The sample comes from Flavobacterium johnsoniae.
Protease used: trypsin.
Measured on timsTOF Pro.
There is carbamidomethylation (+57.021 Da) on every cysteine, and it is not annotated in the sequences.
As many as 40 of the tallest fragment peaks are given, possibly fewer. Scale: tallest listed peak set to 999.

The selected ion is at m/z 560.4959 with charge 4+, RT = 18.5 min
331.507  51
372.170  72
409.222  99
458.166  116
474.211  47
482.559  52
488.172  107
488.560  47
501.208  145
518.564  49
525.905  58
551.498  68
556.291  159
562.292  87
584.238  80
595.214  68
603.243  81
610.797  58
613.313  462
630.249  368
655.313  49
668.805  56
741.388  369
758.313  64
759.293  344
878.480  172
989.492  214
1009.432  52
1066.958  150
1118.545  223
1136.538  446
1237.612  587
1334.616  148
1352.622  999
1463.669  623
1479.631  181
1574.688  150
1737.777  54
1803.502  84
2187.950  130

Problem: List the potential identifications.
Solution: AHYEEEQDTEEHKGFFSR [98%]

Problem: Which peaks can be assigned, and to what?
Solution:
ion	m/z
y3	409.222
y4	556.291
y5	613.313
y7	878.480
y9	1136.538
y10	1237.612
y11	1352.622
b3	372.170
b4	501.208
b5	630.249
b6	759.293
y8-18	989.492
y9-18	1118.545
y10-17^2	610.797
y11-18	1334.616
y12-17	1463.669